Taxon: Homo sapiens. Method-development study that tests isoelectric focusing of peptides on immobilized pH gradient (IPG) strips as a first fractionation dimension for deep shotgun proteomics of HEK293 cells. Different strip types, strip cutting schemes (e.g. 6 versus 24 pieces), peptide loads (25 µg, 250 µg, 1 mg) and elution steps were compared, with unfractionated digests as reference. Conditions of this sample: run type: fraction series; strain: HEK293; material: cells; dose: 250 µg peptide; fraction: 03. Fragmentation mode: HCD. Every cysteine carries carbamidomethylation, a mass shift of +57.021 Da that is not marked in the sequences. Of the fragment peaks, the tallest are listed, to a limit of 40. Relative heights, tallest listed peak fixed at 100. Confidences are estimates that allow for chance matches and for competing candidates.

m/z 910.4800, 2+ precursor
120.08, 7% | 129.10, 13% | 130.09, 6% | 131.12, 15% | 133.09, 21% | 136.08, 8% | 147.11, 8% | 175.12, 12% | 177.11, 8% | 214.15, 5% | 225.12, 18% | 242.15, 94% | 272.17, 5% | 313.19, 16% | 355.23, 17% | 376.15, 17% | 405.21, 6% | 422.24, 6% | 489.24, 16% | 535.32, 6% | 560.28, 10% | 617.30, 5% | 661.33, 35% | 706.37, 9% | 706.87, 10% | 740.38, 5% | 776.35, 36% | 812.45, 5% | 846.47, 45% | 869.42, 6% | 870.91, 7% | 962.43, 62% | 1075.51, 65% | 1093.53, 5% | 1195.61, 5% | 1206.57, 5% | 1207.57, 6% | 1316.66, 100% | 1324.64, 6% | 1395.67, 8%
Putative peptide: RFVTLQIWDTAGQER
How sure: fairly confident
Formula: C81H126N24O24
Theoretical neutral mass: 1818.9377 Da
Mass error: +4.3 ppm
Bond coverage: 8 of 14
Source protein: Ras-related protein Rab-9B (RAB9B, Q9NP90)
Protein positions: 54-68
Organism: Homo sapiens
Neutral mass: 1818.945 Da
Order not fixed by the main ion series: R1-T4, L5-Q6, G12-E14
What each peak is:
120.08 → imm. F
175.12 → y(1)
214.15 → internal LQ-CO
242.15 → internal LQ
355.23 → internal LQI
489.24 → y(4)
560.28 → y(5)
661.33 → y(6)
776.35 → y(7)
962.43 → y(8)
1075.51 → y(9)
1316.66 → y(11)